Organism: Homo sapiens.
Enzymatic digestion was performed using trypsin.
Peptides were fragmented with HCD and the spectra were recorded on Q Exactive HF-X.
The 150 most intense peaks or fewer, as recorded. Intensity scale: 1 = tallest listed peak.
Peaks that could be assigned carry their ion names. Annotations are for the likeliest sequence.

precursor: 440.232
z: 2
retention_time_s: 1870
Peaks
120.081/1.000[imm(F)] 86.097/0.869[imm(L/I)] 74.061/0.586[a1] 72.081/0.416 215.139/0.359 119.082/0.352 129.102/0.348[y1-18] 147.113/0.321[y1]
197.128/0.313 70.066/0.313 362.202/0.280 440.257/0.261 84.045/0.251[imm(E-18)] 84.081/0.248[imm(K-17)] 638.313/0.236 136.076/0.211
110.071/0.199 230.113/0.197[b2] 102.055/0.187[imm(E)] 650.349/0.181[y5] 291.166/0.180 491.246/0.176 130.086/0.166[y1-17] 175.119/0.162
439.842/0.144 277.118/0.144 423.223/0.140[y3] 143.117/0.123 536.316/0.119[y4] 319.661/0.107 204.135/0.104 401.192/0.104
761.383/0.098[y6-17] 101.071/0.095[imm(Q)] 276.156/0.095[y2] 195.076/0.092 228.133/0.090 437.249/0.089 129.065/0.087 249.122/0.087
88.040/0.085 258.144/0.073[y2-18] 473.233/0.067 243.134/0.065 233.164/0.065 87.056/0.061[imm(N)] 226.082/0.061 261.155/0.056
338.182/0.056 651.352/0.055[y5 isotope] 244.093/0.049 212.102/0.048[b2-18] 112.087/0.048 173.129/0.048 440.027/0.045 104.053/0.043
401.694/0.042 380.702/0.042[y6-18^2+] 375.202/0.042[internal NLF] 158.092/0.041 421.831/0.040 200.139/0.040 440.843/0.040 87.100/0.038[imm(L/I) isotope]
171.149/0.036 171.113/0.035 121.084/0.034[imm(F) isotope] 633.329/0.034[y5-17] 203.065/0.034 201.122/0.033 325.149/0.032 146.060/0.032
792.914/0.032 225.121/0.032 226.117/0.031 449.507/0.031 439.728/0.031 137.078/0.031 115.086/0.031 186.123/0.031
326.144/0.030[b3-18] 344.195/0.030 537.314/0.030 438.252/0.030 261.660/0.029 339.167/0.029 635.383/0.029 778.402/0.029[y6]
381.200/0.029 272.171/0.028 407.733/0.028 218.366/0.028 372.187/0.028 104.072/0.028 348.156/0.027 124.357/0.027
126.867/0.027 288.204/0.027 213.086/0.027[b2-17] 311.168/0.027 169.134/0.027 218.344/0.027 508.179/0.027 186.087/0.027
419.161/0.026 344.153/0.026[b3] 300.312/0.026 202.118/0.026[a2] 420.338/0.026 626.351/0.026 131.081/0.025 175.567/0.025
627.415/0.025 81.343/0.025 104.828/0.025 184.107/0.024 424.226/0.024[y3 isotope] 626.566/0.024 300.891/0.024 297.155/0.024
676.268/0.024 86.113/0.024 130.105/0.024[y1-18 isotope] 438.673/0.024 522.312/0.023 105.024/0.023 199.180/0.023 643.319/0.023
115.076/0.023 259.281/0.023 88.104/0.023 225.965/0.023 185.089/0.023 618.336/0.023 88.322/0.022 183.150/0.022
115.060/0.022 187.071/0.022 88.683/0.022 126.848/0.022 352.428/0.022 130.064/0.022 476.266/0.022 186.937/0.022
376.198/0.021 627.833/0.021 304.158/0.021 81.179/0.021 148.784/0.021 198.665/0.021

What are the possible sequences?
TQNLFEK
Probability correct: 0.99
Could also be: none found